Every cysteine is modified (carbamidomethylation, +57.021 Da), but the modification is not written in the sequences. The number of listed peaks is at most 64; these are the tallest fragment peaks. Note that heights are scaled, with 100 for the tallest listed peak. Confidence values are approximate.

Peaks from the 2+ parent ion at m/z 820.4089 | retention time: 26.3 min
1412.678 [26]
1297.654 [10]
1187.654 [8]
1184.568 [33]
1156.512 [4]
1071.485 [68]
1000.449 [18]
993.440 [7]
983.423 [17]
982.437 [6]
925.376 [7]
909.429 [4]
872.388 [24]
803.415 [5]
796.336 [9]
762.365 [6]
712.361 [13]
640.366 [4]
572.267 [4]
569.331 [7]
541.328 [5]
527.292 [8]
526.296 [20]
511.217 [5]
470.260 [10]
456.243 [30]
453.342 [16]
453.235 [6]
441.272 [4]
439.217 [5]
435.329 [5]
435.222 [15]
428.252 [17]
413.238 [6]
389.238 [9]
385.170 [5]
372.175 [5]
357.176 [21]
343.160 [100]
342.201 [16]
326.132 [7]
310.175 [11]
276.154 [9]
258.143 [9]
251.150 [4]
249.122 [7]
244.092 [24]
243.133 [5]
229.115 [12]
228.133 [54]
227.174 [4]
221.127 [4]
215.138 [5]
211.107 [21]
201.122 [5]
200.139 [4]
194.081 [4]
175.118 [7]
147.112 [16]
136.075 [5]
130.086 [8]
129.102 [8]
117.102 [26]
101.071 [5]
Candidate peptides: {"VQDLLAQCGEHLEK": "99%"}
Modified residues: only the fixed ones; Formula: C69H114N20O24S; Theoretical neutral mass: 1638.8036 Da; Share of listed intensity explained: 79%; Backbone bonds with an ion: 11 of 13; Source protein: 26S proteasome non-ATPase regulatory subunit 2 homolog A (RPN1A, Q9SIV2); Protein positions: 614-627; Species: Arabidopsis thaliana; Neutral mass: 1638.803 Da
What each peak is: 147.112 -> y1, 276.154 -> y2, 389.238 -> y3, 526.296 -> y4, 712.361 -> y6, 872.388 -> y7, 1000.449 -> y8, 1071.485 -> y9, 1184.568 -> y10, 1297.654 -> y11, 1412.678 -> y12, 228.133 -> b2, 343.160 -> b3, 456.243 -> b4, 569.331 -> b5, 640.366 -> b6, 129.102 -> y1-H2O, 130.086 -> y1-NH3, 258.143 -> y2-H2O, 982.437 -> y8-H2O, 983.423 -> y8-NH3, 762.365 -> y13-NH3++, 211.107 -> b2-NH3, 326.132 -> b3-NH3, 439.217 -> b4-NH3, 200.139 -> a2, 428.252 -> a4, 541.328 -> a5, 201.122 -> int DL-CO, 215.138 -> int LE-CO, 227.174 -> int LL, 229.115 -> int DL, 243.133 -> int LE, 244.092 -> int QD, 251.150 -> int HL, 342.201 -> int DLL, 357.176 -> int QDL, 413.238 -> int DLLA, 470.260 -> int QDLL, 101.071 -> imm Q

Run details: Species sampled: Arabidopsis thaliana. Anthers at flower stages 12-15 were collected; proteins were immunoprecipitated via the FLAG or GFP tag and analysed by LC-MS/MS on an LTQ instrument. The sample: material: anthers; time: flower stage 12-15; genotype: wild type; extract: anti-FLAG immunoprecipitation. Digested with trypsin. These are HCD spectra acquired on LTQ.